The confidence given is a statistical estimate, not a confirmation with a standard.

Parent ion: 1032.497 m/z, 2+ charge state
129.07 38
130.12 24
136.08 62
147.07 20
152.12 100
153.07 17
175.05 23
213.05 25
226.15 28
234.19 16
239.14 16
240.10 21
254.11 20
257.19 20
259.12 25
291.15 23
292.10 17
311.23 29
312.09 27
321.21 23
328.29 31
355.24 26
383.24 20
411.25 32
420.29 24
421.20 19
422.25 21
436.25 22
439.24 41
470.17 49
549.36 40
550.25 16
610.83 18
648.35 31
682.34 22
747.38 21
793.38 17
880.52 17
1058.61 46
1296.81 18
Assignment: KQS(ph)LPQEDPDVVVIDSSK
Confidence in the match: 99%
PTMs: phosphorylation on S3
Chemical formula: C85H143N22O35P
Theoretical neutral mass: 2062.9824 Da
Share of listed intensity explained: 35%
Backbone bonds with an ion: 9 of 17
Protein: Voltage-gated inwardly rectifying potassium channel KCNH7 (Kcnh7, Q9ER47)
Protein's organism: Mus musculus
Measured neutral mass: 2062.979 Da
Residues whose order the peaks leave open: K1-Q2, S3-D8, P9-V11
Annotation:
- 129.07: y1-H2O
- 147.07: y1
- 234.19: y2
- 239.14: b2-H2O
- 240.10: b2-NH3
- 257.19: b2
- 321.21: y3
- 436.25: y4
- 439.24: b4-H3PO4
- 549.36: y5
- 550.25: y5 M+1
- 648.35: y6
- 747.38: y7
- 793.38: b7-H3PO4
- 1058.61: y10

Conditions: This sample is of Mus musculus origin. Mass spectrometer: Orbitrap Fusion Lumos. Expect fragment mass errors of up to 0.5 m/z.